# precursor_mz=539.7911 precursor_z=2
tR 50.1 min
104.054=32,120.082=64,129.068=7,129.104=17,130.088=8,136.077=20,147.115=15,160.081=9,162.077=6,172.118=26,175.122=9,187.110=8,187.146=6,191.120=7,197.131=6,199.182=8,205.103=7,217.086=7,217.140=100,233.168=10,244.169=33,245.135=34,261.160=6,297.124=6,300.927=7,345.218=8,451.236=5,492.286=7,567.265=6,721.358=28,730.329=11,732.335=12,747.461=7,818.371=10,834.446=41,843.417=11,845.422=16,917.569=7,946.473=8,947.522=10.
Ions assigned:
- 104.054: imm(M)
- 120.082: imm(F)
- 129.104: y_1-18
- 130.088: y_1-17
- 147.115: y_1
- 217.140: a_2
- 244.169: y_2
- 245.135: b_2
- 345.218: y_3
- 492.286: y_4
- 721.358: y_6
- 834.446: y_7
- 947.522: y_8
Best hit: MLINDFTPK
Posterior probability: 0.99
PTMs: none | Calculated monoisotopic mass: 1077.5529 Da | Precursor error: +13.7 ppm | Matched intensity: 61% | Bonds covered: 7 of 8 | Precursor neutral mass: 1077.568 Da | Order not fixed by the main ion series: N4-D5

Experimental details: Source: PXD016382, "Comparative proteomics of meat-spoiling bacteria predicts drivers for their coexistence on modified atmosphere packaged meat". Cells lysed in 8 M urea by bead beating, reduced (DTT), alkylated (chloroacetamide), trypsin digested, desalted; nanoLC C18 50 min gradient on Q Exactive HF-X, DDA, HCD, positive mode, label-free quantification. Conditions of this sample: material: bacterial cells; medium: meat simulation medium; time: exponential growth phase. The digesting enzyme was trypsin. Recorded with HCD fragmentation (instrument: Q Exactive HF-X).